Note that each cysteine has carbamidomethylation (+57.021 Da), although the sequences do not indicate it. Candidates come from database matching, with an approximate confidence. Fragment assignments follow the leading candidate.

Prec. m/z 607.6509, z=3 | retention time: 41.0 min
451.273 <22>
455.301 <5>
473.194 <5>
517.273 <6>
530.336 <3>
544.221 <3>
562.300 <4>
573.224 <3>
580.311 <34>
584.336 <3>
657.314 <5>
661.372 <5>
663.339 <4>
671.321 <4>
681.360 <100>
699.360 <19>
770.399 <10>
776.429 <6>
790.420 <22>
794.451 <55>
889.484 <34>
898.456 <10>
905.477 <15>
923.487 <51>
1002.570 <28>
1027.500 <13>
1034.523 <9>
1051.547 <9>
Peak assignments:
* 451.27 = y3
* 517.27 = y8-H2O++
* 562.30 = y4-H2O
* 580.31 = y4
* 584.34 = b5
* 681.36 = y5
* 699.36 = b6
* 770.40 = b7
* 776.43 = y6-H2O
* 794.45 = y6
* 898.46 = b8
* 905.48 = y7-H2O
* 923.49 = y7
* 1027.50 = b9
* 1034.52 = y8-NH3
* 1051.55 = y8
Assignment: ILVEEDAQELTELYR (prob. 99%)
Modifications: none
Monoisotopic mass: 1819.9204 Da
Precursor mass error: +5.8 ppm
Explained intensity: 75%
Observed mass: 1819.931 Da
Order taken from the database: I1-E5, L13-R15

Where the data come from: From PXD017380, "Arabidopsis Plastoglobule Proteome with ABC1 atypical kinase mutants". Sample origin: Arabidopsis thaliana. Conditions of this sample: strain: Col-0; time: 2.5 weeks growth; medium: soil, 16 hour photoperiod. Protein cleavage by trypsin. Measured on Q Exactive.